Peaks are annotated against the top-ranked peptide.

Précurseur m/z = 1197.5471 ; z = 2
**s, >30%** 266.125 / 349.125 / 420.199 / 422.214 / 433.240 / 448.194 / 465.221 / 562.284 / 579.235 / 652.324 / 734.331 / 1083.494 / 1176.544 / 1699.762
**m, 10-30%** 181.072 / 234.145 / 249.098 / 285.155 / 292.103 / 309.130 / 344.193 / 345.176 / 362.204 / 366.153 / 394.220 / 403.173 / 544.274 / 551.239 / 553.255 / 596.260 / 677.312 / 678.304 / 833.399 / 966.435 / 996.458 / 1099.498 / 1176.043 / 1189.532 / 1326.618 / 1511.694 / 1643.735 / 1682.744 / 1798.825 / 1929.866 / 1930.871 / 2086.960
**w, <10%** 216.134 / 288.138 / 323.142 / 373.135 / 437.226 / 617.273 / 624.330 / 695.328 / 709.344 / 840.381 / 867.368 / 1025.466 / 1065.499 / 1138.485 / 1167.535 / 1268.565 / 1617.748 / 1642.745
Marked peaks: 181.072 [b1], 216.134 [y2-H2O], 234.145 [y2], 285.155 [internal-QGV], 288.138 [internal-GVM], 292.103 [b2-NH3], 309.130 [b2], 344.193 [y3-H2O], 345.176 [y3-NH3], 349.125 [b3-NH3], 362.204 [y3], 366.153 [b3], 373.135 [internal-GDEA], 433.240 [y4], 437.226 [a4], 448.194 [b4-NH3], 465.221 [b4], 544.274 [y5-H2O], 562.284 [y5], 579.235 [b5-NH3], 596.260 [b5], 677.312 [y6], 678.304 [b6-NH3], 695.328 [b6], 734.331 [y7], 833.399 [y8], 996.458 [y9], 1083.494 [y10], 1326.618 [y12], 1511.694 [y14], 1642.745 [y15], 1643.735 [b15-NH3], 1682.744 [y16-NH3], 1699.762 [y16], 1798.825 [y17], 1929.866 [y18], 1930.871 [y18 13C]
First choice: [Carbamyl]-HQGVMVGMGQKDSYVGDEAQSK
How sure: secure, 99%
PTMs: carbamylation on the N-terminus | Elemental formula: C98H156N30O36S2 | Calculated monoisotopic mass: 2393.0740 Da | Precursor mass error: +2.4 ppm | Intensity explained: 69% | Neutral mass: 2393.080 Da | Residues whose order the peaks leave open: G9-Q10, K11-D12, S21-K22

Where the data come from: The specimen is from Homo sapiens. The sample: material: lung tissue; clinical group: lung squamous cell carcinoma tumor; method: label-free LC-MS/MS, Q Exactive, basic reversed-phase fractionation; fraction: bRPLC fraction 09. Protein cleavage by trypsin. Fragmented by HCD.